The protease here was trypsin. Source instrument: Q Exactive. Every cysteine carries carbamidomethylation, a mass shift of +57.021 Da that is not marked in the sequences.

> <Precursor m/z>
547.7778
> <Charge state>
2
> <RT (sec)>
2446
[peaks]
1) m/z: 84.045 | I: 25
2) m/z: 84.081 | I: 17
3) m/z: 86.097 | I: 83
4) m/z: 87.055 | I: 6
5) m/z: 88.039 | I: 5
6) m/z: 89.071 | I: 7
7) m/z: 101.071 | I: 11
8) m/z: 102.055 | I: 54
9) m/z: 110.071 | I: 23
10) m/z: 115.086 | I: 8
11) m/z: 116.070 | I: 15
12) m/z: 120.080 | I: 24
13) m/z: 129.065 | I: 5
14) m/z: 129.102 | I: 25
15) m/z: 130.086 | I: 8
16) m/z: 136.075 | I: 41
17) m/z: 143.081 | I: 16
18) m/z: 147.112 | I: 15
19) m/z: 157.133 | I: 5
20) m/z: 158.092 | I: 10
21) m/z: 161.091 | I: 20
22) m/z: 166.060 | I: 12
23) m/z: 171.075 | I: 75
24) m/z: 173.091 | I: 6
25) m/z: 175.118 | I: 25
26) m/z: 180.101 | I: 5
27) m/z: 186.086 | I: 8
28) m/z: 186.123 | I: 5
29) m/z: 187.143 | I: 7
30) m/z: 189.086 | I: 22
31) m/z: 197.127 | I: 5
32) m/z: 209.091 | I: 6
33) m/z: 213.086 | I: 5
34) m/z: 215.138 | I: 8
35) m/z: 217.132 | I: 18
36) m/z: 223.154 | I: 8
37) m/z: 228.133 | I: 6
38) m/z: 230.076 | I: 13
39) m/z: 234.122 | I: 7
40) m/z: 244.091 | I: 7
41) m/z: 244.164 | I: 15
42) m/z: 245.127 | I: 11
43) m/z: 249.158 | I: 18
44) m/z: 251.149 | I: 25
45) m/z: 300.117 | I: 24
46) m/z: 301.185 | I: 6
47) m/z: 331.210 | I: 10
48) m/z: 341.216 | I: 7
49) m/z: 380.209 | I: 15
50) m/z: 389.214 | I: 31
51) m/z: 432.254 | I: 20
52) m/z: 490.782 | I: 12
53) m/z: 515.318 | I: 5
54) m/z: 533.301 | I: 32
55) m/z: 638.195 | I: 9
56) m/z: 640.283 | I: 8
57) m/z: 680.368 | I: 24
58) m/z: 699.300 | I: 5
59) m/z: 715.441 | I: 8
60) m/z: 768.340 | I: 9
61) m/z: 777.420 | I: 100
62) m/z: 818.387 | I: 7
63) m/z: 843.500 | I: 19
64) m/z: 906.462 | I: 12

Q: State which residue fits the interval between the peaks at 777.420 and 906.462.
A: Observed 129.042, residue mass 129.043, matched to glutamate (E).

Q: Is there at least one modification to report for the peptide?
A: None.

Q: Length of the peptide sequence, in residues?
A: 10 residues.

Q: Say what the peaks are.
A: {"175.118": "y1", "331.210": "y3", "432.254": "y4", "533.301": "y5", "680.368": "y6", "777.420": "y7", "389.214": "y7++", "906.462": "y8", "189.086": "b2", "158.092": "y1-NH3", "380.209": "y7-H2O++", "171.075": "b2-H2O", "300.117": "b3-H2O", "161.091": "a2", "217.132": "int. PF-CO", "245.127": "int. PF", "84.045": "imm. E-H2O", "102.055": "imm. E", "120.080": "imm. F"}

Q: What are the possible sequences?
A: STEPFTTGVR (99%)

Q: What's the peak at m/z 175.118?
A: For m/z 175.118, the assignment is y1: the last residue (R), charge 1+.